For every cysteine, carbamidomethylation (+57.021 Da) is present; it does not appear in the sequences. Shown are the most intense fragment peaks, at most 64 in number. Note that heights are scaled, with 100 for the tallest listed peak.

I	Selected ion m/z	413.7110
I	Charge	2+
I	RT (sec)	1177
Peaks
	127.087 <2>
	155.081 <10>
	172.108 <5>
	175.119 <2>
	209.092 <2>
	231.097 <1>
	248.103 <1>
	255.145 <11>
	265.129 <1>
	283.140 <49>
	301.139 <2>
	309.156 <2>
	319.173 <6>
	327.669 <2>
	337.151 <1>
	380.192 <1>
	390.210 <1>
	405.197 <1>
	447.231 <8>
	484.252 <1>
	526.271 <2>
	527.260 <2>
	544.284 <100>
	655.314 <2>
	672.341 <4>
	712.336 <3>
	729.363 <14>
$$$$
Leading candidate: PGQPGAGSR [99%]
Modified residues: none | Chemical formula: C33H55N13O12 | Theoretical neutral mass: 825.4093 Da | Precursor mass error: -2.3 ppm | Intensity explained: 94% | Cleavages seen: 7 of 8 | Protein: Regulator of G-protein signaling 20 (RGS20, O76081) | Residues: 195-203 | Protein's organism: Homo sapiens
Assigned peaks:
m/z 175.119: y1
m/z 319.173: y3
m/z 390.210: y4
m/z 447.231: y5
m/z 544.284: y6
m/z 672.341: y7
m/z 729.363: y8
m/z 155.081: b2
m/z 283.140: b3
m/z 380.192: b4
m/z 526.271: y6-H2O
m/z 527.260: y6-NH3
m/z 655.314: y7-NH3
m/z 327.669: y7-H2O(2+)
m/z 712.336: y8-NH3
m/z 265.129: b3-H2O
m/z 127.087: a2
m/z 255.145: a3
m/z 405.197: parent-NH3(2+)

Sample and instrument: The sample was obtained from Homo sapiens. Fragmentation was carried out by HCD.